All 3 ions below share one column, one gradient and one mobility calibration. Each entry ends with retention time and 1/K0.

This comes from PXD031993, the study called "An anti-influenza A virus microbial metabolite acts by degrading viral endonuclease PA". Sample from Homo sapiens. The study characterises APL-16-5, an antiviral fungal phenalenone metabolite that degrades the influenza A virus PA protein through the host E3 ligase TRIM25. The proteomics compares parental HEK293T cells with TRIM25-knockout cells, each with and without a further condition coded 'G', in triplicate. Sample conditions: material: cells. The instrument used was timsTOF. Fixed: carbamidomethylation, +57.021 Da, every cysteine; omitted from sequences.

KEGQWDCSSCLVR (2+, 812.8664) RT 26.7 min; 1/K0 = 1.028
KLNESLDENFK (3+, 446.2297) RT 30.2 min; 1/K0 = 0.757
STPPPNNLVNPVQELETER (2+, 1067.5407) RT 60.5 min; 1/K0 = 1.214